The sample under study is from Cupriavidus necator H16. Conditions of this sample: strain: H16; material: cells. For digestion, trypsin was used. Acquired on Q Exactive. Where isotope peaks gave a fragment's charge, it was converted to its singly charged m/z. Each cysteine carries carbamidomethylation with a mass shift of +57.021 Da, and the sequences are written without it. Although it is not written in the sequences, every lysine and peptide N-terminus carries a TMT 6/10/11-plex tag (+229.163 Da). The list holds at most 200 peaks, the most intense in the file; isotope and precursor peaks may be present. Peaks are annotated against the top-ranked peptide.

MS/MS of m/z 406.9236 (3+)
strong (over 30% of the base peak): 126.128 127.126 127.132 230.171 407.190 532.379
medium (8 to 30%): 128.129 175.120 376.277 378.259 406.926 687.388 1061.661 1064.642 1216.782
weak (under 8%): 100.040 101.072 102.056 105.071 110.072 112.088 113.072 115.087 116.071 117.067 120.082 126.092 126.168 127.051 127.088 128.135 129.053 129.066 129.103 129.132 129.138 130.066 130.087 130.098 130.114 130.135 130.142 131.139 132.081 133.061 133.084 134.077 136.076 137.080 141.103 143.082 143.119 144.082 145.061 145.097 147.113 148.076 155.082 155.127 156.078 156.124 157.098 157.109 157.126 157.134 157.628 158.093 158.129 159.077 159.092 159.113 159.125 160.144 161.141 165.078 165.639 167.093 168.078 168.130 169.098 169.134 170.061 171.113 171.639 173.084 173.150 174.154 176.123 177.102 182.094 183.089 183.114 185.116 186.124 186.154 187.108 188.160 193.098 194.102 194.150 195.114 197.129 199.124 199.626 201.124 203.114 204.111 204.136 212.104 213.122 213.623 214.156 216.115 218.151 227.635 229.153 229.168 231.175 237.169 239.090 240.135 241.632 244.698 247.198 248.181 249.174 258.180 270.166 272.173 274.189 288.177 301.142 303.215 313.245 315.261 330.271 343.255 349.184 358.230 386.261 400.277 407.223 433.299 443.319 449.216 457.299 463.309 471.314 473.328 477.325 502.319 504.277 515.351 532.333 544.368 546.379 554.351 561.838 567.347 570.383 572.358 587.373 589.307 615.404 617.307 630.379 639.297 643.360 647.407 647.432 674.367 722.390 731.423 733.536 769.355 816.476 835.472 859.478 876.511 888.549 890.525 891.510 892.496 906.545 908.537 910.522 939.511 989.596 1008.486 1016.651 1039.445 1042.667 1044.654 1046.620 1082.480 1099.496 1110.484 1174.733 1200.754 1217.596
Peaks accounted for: 175.120 y1 +R, 532.379 y2 +K, 647.407 y3 +D, 876.511 y6 +GAT, 343.255 b1 +I, 400.277 b2 +G, 471.314 b3 +A, 572.358 b4 +T, 687.388 b5 +D, 1044.654 b6 +K, 157.109 y1-H2O, 158.093 y1-NH3, 515.351 y2-NH3, 258.180 y2-NH3++, 630.379 y3-NH3, 731.423 y4-NH3, 859.478 y6-NH3, 554.351 b4-H2O, 315.261 a1, 443.319 a3, 544.368 a4, 1016.651 a6, 406.926 precursor+++, 112.088 imm R-NH3, 230.171 whole tag, 126.128 tag reporter, 127.126 tag reporter, 127.132 tag reporter, 128.129 tag reporter, 128.135 tag reporter, 129.132 tag reporter, 129.138 tag reporter, 130.135 tag reporter, 130.142 tag reporter, 131.139 tag reporter, 176.123 y1 isotope, 231.175 whole tag isotope
Likeliest peptide: IGATDKR
Assignment confidence: near certain
Precursor mass error: -0.7 ppm; Backbone bonds with an ion: 6 of 6; Organism: Cupriavidus necator; Precursor neutral mass: 1217.749 Da; Peptide ends: one end was not made by the enzyme